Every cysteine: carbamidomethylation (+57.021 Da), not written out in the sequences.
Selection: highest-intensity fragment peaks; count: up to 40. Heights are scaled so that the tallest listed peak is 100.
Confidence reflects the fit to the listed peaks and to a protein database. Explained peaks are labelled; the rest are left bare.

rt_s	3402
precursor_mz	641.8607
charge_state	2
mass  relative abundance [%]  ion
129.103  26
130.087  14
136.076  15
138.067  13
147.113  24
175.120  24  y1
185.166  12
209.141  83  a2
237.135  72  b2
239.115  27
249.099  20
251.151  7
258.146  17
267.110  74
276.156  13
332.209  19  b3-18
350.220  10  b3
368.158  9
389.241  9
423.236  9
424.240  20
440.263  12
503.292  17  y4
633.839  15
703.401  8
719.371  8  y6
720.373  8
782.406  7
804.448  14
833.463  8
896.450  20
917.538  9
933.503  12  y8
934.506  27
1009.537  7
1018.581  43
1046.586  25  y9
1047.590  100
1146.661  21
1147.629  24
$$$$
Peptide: HVLTLTDQVTR
P(correct): 99%
Not ruled out: none
Modified residues: none
Molecular formula: C55H95N17O18
Calculated monoisotopic mass: 1281.7041 Da
Error: +2.1 ppm
Explained intensity: 30%
Backbone bonds with an ion: 5 of 10
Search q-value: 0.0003
Taxon: Homo sapiens
Residues the ladder does not order: H1-V2, T4-L5, T6-D7, Q8-T10

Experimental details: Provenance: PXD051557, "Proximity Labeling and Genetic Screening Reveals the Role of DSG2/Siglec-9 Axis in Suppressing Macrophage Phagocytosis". Sample from Homo sapiens. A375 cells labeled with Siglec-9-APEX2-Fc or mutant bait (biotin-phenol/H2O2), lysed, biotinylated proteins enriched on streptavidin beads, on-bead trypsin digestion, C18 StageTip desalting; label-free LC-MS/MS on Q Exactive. Protein cleavage by trypsin. Spectra were recorded on Q Exactive using HCD fragmentation.